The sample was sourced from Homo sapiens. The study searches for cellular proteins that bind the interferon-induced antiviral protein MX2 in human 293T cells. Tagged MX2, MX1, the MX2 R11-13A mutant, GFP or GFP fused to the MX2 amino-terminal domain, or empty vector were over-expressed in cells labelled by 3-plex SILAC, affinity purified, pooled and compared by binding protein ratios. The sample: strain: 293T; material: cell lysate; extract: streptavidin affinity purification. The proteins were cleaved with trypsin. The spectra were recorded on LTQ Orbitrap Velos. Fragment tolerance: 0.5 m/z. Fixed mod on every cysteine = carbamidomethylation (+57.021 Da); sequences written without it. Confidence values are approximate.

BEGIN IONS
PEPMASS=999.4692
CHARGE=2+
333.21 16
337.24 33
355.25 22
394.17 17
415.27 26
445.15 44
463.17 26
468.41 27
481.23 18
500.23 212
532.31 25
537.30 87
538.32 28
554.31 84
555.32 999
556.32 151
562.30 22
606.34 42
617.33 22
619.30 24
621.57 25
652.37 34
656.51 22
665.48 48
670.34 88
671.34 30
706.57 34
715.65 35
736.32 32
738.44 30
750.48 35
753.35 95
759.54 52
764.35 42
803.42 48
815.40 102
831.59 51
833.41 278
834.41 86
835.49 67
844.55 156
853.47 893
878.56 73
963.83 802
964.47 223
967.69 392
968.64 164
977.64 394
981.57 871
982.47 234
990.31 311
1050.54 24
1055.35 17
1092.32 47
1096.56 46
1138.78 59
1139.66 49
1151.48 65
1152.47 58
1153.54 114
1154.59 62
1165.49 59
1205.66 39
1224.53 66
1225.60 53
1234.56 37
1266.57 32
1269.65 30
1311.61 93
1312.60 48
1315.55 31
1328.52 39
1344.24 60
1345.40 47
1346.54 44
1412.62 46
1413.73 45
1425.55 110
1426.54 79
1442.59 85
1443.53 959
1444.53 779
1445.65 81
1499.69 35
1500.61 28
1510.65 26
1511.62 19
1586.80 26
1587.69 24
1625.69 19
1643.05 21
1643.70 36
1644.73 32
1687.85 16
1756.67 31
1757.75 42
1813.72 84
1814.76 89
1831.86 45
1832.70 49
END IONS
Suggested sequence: YETSSTSAGDR[+10.0083]YDSLLGR[+10.0083]
Confidence in the match: 99%
Competing matches: none
Modified residues: a heavy SILAC label on R11 and a heavy SILAC label on R18 | Molecular formula: C70[13C]12H128N16[15N]8O33 | Precursor mass error: -0.1 ppm | Backbone bonds with an ion: 10 of 17 | Precursor neutral mass: 1996.924 Da
Peaks accounted for: {"555.32": "y(5)", "1443.53": "b(13)", "853.47": "y(16)^2", "981.57": "y(8)-H2O or b(10)-H2O", "1444.53": "b(13)+i", "990.31": "prec-H2O^2", "833.41": "y(7)", "844.55": "y(16)-H2O^2", "556.32": "y(5)+i", "1153.54": "y(10)-H2O", "1425.55": "b(13)-H2O", "815.40": "y(7)-H2O", "1311.61": "y(12)-H2O or b(12)-NH3", "1814.76": "b(17)+i", "670.34": "y(6)", "537.30": "y(5)-H2O", "834.41": "y(7)+i", "1813.72": "b(17)", "1224.53": "y(11)-H2O", "1165.49": "b(11)", "759.54": "y(14)^2", "1412.62": "y(13)-H2O", "1096.56": "y(9)-H2O", "1328.52": "b(12)", "1643.70": "b(15)", "1499.69": "y(14)-H2O", "652.37": "y(6)-H2O", "337.24": "y(3)-H2O", "1644.73": "b(15)+i", "1756.67": "b(16)", "738.44": "b(7)-H2O", "671.34": "y(6)+i", "468.41": "y(4)", "463.17": "b(4)-H2O", "1586.80": "y(15)-H2O", "355.25": "y(3)", "1625.69": "b(15)-H2O", "481.23": "b(4)", "394.17": "b(3)", "1687.85": "y(16)-H2O"}